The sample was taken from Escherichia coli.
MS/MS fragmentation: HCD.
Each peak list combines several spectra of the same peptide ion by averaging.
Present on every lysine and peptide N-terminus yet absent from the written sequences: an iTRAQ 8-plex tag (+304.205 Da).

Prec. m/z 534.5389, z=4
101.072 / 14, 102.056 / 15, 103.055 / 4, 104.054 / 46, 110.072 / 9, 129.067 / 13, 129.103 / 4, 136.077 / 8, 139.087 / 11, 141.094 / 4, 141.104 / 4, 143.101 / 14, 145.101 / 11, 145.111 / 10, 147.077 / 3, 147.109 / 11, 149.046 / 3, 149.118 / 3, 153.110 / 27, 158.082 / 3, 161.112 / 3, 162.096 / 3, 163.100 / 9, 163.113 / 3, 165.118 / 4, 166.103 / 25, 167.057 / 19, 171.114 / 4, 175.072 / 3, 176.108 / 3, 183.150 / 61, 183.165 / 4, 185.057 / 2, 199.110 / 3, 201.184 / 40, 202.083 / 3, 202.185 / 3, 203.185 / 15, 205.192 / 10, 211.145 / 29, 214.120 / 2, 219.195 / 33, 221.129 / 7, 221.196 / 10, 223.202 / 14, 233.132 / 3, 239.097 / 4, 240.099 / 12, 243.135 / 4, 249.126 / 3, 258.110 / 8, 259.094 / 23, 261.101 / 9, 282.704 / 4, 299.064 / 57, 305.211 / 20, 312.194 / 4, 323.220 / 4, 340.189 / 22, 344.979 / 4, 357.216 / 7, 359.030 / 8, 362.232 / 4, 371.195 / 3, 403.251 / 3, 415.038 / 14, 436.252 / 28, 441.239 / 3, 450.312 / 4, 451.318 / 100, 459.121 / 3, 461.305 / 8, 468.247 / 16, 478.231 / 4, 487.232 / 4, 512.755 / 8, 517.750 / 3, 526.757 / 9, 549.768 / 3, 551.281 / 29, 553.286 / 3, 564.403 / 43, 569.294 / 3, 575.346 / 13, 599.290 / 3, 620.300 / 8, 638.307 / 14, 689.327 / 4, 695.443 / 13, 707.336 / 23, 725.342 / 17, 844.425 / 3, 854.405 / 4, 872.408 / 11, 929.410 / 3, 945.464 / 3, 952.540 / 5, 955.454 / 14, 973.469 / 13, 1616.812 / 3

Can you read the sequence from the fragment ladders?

Precursor neutral mass is 2134.126 Da (m/z 534.5389, charge state 4+).

y series, read from the C-terminus, starting from water plus a proton (19.018):
y1 451.318: +432.300 = K(+304.21)
y2 564.403: +113.085 = L/I
y3 695.443: +131.040 = M
y5 952.540: +257.097 = a gap, perhaps A + W, or E + Q
Step from the final y ion to the whole peptide (MH+): 1182.59 = a gap, not read here

b ladder from the N-terminus, baseline proton = 1.007:
b1 436.252: +435.245 = M with the terminal +304.21
b2 551.281: +115.029 = D
b3 638.307: +87.026 = S
b4 725.342: +87.035 = S
b5 872.408: +147.066 = F
b6 973.469: +101.061 = T

The complement of y 952.540 lies 210.13 from b 973.469: a gap, perhaps L/I + P

That gives MDSSFT<210.13><257.097>MLK; these steps do not settle the rest. Mass does not tell L from I, so L stands for either.

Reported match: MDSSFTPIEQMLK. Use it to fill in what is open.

PI accounts for the 210.13 gap (calc. 210.137).
EQ accounts for the 257.097 gap (calc. 257.101).
Whole peptide: calculated 2134.126 Da, measured 2134.126.

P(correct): 99%
Peaks accounted for: 101.072 is imm Q, 102.056 is imm E, 104.054 is imm M, 282.704 is y2^2+, 305.211 is whole tag, 312.194 is internal-TPI, 340.189 is internal-PIE, 371.195 is internal-IEQ, 436.252 is b1, 441.239 is internal-TPIE, 451.318 is y1, 468.247 is internal-PIEQ, 551.281 is b2, 564.403 is y2, 599.290 is internal-PIEQM, 620.300 is b3-18, 638.307 is b3, 695.443 is y3, 707.336 is b4-18, 725.342 is b4, 844.425 is a5, 854.405 is b5-18, 872.408 is b5, 945.464 is a6, 952.540 is y5, 955.454 is b6-18, 973.469 is b6